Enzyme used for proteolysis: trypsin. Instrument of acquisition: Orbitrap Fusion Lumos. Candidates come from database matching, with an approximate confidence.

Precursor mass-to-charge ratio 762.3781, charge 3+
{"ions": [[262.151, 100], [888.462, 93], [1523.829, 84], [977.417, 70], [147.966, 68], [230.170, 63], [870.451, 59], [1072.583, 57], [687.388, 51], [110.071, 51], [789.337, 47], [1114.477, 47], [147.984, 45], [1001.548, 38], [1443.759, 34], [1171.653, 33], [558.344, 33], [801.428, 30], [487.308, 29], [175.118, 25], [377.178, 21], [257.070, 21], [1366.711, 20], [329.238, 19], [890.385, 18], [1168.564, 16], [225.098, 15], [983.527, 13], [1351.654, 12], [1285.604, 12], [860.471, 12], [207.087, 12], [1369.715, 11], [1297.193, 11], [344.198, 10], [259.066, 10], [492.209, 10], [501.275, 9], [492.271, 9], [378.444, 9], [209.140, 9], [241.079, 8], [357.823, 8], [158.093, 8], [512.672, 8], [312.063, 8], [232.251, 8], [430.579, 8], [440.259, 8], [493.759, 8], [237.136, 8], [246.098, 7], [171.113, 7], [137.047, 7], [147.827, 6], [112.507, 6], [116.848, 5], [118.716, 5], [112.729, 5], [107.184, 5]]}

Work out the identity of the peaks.
mz,ion
110.071,imm(H)
158.093,y1-NH3+
171.113,internal AV
175.118,y1+
207.087,internal HS-H2O
209.140,internal VH-CO
225.098,internal HS
230.170,intact tag
237.136,internal VH
262.151,y2+
329.238,b1+
377.178,y3+
487.308,b3+
492.209,y4+
558.344,b4+
687.388,b5+
789.337,y7+
801.428,b6+
860.471,a7+
870.451,b7-H2O+
888.462,b7+
890.385,y8+
977.417,y9+
983.527,b8-H2O+
1001.548,b8+
1072.583,b9+
1114.477,y10+
1171.653,b10+

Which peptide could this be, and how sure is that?
[TMT6plex]-VSAAENSLAVHSTPAEDDSR
Match confidence: confident, 99%
Not ruled out: none

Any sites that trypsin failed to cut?
No missed sites.